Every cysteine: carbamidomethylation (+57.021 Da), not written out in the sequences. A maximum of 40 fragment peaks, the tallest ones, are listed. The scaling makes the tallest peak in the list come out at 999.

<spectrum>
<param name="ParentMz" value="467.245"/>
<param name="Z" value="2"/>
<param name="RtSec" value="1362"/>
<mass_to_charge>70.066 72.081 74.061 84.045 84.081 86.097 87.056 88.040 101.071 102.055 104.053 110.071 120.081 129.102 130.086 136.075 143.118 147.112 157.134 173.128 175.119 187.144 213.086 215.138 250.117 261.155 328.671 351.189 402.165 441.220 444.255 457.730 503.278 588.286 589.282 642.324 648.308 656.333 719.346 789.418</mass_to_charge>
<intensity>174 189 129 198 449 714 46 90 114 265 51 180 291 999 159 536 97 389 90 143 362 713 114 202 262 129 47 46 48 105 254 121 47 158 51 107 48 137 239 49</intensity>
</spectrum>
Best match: TLACLNNK (confident, 99%)
PTMs: only the fixed ones; Elemental formula: C38H68N12O13S; Theoretical neutral mass: 932.4750 Da; Explained intensity: 49%; Bonds covered: 4 of 7; Protein match: Dumpy (A0A7M7QVF9); Location: 4814-4821; Organism: Nasonia vitripennis; Measured neutral mass: 932.475 Da; Residues the ladder does not order: T1-L2, C4-N6
Fragment annotation: y(1) 147.112 | y(2) 261.155 | y(5) 648.308 | y(6) 719.346 | b(2) 215.138 | y(1)-H2O 129.102 | y(1)-NH3 130.086 | a(1) 74.061 | a(2) 187.144 | imm K-NH3 84.081 | imm L/I 86.097 | imm N 87.056

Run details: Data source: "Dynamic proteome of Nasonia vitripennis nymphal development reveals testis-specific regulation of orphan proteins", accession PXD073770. Biological source: Nasonia vitripennis. The peptides result from digestion with trypsin. Data were collected on Q Exactive HF.